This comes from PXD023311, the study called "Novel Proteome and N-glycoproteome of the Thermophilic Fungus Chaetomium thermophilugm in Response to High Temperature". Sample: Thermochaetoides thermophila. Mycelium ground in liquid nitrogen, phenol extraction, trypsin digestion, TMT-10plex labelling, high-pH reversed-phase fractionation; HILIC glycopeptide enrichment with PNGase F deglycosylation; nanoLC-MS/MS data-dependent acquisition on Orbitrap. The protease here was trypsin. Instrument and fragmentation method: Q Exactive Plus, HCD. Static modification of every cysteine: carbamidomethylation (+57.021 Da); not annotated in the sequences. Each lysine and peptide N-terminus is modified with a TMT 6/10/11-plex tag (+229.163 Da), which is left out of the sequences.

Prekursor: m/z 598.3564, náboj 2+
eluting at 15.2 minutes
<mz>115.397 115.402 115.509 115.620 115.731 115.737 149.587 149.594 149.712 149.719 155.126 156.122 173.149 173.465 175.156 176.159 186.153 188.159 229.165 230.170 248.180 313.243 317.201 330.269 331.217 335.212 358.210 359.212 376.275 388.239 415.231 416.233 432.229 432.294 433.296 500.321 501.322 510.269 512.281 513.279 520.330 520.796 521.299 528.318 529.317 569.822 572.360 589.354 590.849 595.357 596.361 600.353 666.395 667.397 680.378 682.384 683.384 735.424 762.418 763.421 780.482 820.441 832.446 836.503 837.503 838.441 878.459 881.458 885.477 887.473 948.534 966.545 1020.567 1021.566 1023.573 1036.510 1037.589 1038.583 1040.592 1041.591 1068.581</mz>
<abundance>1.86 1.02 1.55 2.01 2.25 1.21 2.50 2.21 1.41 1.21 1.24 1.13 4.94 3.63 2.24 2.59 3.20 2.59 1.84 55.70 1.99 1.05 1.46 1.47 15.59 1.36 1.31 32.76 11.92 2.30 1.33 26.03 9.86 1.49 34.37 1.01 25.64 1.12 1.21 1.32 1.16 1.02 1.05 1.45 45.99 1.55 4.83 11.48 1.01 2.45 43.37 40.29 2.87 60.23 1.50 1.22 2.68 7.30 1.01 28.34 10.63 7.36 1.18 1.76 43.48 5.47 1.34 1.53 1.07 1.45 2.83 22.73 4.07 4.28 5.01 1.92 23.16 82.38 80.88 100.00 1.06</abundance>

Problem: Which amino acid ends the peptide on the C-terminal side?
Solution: K (lysine).

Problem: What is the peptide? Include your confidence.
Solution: EGIAYGK
Confidence: 99%
Next best: none

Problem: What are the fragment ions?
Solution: 230.170 tag ion, 331.217 a1, 359.212 b1, 376.275 y1, 388.239 a2, 416.233 b2, 433.296 y2, 501.322 a3, 529.317 b3, 572.360 a4, 589.354 prec-H2O++, 596.361 y3, 600.353 b4, 667.397 y4, 735.424 a5, 763.421 b5, 780.482 y5, 820.441 b6, 837.503 y6

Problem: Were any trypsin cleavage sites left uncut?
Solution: No.

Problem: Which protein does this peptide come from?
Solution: Pyruvate dehydrogenase E1 component subunit alpha, mitochondrial (CTHT_0069820, G0SHF3, Chaetomium thermophilum), residues 162 to 168.

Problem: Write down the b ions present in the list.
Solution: b1, b2, b3, b4, b5 and b6.

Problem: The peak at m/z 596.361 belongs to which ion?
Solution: m/z 596.361 is labelled y3, which refers to the last 3 residues (YGK), charge 1+.